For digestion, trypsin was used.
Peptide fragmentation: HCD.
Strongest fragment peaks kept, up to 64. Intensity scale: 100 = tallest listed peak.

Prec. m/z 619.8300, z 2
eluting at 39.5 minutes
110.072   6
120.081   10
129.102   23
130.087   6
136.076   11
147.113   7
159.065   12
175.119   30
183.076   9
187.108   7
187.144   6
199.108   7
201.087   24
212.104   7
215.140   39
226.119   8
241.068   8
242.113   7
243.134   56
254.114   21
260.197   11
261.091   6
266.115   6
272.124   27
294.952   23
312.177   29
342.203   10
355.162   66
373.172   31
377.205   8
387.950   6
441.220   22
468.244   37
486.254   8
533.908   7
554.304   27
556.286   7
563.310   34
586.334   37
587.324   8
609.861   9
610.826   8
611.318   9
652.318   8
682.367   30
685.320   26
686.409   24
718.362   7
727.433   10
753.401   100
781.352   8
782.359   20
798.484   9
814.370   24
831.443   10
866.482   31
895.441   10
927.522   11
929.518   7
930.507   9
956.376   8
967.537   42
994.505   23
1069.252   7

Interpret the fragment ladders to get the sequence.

The uncharged mass of the precursor at m/z 619.8300 (2+) is 1237.645 Da.

y-ion ladder, read starting at the C-terminus, from H2O plus a proton (19.018):
y1 175.119: +156.101 = R
y2 312.177: +137.058 = H
y3 441.220: +129.043 = E
y4 554.304: +113.084 = L/I
y5 682.367: +128.063 = Q
y6 753.401: +71.034 = A
y7 866.482: +113.081 = L/I
y8 967.537: +101.055 = T
From the last y ion to the whole peptide (MH+): 271.12 = a gap that may be D + R (this step gives no order)

Reading the b ions from the N-terminus, with a proton (1.007) as the start:
b2 201.087: +200.080 = a gap that may be A + E (this step gives no order)
b3 272.124: +71.037 = A
b4 373.172: +101.048 = T
b5 486.254: +113.082 = L/I

Partial sequence: [200.080]ATLAQLEHR. Read L as L or I.

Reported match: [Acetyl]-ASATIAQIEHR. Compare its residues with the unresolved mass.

200.080 = [Acetyl]-AS (calculated 200.080)
Total: 1237.641 Da calculated, 1237.645 Da from the precursor.

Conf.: very high, 99%
Peaks accounted for:
753.40 → y6
355.16 → b4-H2O
243.13 → internal-IE
967.54 → y8
215.14 → internal-TI
468.24 → b5-H2O
563.31 → y10²⁺
373.17 → b4
866.48 → y7
175.12 → y1
682.37 → y5
312.18 → y2
272.12 → b3
554.30 → y4
201.09 → b2
441.22 → y3
254.11 → b3-H2O
183.08 → b2-H2O
611.32 → precursor-NH3²⁺
610.83 → precursor-H2O²⁺
377.21 → y6²⁺
486.25 → b5
110.07 → H immonium
187.14 → internal-TI-CO